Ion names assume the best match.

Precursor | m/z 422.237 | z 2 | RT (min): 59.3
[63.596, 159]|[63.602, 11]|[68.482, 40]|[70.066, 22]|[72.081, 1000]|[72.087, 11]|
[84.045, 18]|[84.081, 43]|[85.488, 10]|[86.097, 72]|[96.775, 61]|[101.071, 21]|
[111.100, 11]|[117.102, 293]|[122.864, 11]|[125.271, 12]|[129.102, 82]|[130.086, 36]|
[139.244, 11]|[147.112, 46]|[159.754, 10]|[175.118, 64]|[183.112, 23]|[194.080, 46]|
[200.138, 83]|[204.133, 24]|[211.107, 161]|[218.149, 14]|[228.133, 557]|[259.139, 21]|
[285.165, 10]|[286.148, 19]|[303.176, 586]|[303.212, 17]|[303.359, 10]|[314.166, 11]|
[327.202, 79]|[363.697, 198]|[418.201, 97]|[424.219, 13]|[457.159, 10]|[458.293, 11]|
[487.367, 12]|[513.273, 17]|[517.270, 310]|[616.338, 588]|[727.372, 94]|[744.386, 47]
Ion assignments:
mz,ion
175.118,y1
303.176,y2
418.201,y3
517.270,y4
259.139,y4++
616.338,y5
228.133,b2
327.202,b3
285.165,y2-H2O
286.148,y2-NH3
727.372,y6-NH3
363.697,y6-H2O++
211.107,b2-NH3
200.138,a2
72.081,imm(V)
84.045,imm(Q-NH3)
101.071,imm(Q)
Call: VQVVDQR
Certainty: 99%
Close rivals: none in contention
Modifications: none
Chemical formula: C35H62N12O12
Calculated monoisotopic mass: 842.4610 Da
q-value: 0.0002
Residues whose order the peaks leave open: V1-Q2

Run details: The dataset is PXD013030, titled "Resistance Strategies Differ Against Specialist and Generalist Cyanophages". The study examines how naturally resistant marine Synechococcus cyanobacteria resist infection by specialist and generalist cyanophages, and whether resistance acts outside the cell (blocking entry) or inside it (arrest during infection). Proteomics was run on cyanobacterial cultures infected with cyanophages, plus an uninfected culture. Conditions of this sample: organism: Synechococcus; treatment: cyanophage infection. Enzyme: trypsin. Acquisition: HCD on Q Exactive.